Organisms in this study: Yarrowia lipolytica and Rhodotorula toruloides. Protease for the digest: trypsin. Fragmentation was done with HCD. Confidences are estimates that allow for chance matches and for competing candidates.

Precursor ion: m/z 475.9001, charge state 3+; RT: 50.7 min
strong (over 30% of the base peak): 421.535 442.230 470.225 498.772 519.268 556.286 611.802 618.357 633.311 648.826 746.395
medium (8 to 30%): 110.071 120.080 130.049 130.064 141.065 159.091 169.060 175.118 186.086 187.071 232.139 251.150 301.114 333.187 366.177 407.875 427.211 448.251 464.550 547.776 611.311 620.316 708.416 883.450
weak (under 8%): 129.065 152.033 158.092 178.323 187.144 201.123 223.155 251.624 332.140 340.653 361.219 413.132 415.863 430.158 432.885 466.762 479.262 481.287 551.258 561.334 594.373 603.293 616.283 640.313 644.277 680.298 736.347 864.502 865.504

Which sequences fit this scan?
EGQDIHINWTGR, confident, 99%

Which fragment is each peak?
175.12 (y1) | 232.14 (y2) | 333.19 (y3) | 519.27 (y4) | 633.31 (y5) | 746.40 (y6) | 883.45 (y7) | 442.23 (y7^2) | 498.77 (y8^2) | 556.29 (y9^2) | 620.32 (y10^2) | 648.83 (y11^2) | 432.89 (y11^3) | 187.07 (b2) | 430.16 (b4) | 680.30 (b6) | 340.65 (b6^2) | 158.09 (y1-17) | 251.62 (y4-17^2) | 616.28 (y5-17) | 547.78 (y9-17^2) | 611.31 (y10-18^2) | 611.80 (y10-17^2) | 640.31 (y11-17^2) | 169.06 (b2-18) | 413.13 (b4-17) | 332.14 (b6-17^2) | 470.23 (p-17^3) | 186.09 (int(GQ)) | 223.16 (int(IH-28)) | 251.15 (int(IH)) | 301.11 (int(GQD)) | 366.18 (int(DIH)) | 479.26 (int(DIHI)) | 110.07 (Imm-H) | 159.09 (Imm-W)
Looks chimeric with: GVRPAINVGLSVSR (3+), giving 361.22 (y3) | 448.25 (y4) | 481.29 (b5) | 561.33 (y5) | 594.37 (b6) | 618.36 (y6) | 708.42 (b7) | 864.50 (b9)